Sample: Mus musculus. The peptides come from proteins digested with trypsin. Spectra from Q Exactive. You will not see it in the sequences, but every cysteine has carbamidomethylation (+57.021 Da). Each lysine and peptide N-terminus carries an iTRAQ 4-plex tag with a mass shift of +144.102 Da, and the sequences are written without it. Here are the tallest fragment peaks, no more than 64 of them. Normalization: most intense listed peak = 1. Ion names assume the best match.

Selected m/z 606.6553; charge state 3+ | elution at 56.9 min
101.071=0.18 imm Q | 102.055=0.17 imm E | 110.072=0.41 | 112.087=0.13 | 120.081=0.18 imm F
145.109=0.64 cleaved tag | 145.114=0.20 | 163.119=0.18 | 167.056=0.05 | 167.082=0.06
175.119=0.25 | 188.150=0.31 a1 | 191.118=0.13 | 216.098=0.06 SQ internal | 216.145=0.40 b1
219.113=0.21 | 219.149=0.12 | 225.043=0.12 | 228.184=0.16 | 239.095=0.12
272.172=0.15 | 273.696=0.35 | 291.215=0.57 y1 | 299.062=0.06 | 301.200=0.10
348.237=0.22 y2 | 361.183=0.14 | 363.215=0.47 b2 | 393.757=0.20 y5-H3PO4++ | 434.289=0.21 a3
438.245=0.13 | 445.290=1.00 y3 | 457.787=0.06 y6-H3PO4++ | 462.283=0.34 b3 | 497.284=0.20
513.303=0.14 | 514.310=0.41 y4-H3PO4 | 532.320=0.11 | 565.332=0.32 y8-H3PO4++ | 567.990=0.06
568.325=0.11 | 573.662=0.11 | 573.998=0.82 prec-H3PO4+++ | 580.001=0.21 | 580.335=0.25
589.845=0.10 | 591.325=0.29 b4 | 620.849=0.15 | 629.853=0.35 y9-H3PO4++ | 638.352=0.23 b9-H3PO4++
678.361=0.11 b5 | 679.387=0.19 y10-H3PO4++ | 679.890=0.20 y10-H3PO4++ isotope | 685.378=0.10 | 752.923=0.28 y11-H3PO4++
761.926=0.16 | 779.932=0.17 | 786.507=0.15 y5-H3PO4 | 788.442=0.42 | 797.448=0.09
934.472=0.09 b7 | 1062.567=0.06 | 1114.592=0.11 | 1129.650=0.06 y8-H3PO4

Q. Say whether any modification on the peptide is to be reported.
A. Yes, as follows: phosphorylation on S9.

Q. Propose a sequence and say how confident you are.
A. AFVESQQKS[+79.9663]PGK (99%)

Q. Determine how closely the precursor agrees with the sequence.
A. Taking 606.6556 as the calculated m/z, the error equals -0.5 ppm.